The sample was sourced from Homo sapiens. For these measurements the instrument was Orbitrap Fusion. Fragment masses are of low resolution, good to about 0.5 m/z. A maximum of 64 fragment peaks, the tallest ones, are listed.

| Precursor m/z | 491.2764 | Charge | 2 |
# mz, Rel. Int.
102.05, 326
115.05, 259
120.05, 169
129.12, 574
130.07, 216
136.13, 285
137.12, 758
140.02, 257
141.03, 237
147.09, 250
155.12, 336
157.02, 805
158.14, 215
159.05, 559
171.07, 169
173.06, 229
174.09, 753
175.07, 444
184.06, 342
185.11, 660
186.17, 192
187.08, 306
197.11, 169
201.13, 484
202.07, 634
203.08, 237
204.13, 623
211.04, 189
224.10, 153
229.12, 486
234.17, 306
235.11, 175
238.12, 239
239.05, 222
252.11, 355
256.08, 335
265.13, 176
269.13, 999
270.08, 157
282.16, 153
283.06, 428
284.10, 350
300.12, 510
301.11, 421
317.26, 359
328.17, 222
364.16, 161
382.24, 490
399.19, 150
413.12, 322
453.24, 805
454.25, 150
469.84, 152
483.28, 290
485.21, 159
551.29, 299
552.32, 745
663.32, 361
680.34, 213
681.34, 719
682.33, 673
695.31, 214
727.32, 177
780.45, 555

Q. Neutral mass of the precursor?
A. That works out to 980.538 Da: (m/z − 1.00728) × 2.

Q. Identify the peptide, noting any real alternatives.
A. NSVEVALNK(+8) (confidence 99%)

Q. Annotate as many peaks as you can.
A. 269.13 (y2+); 453.24 (y4+); 137.12 (y1-H2O+); 174.09 (a2+); 552.32 (y5+); 681.34 (y6+); 202.07 (b2+); 780.45 (y7+); 382.24 (y3+); 283.06 (b3-H2O+); 184.06 (b2-H2O+); 155.12 (y1+); 695.31 (b7-H2O+); 364.16 (y3-H2O+); 454.25 (y4+ M+1)

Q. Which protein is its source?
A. Tyrosine--tRNA ligase, cytoplasmic (YARS1, P54577), residues 311 to 319.

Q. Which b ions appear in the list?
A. b2.

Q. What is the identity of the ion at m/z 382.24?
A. You are looking at y3+ at m/z 382.24, which corresponds to the last 3 residues (LNK), charge 1+.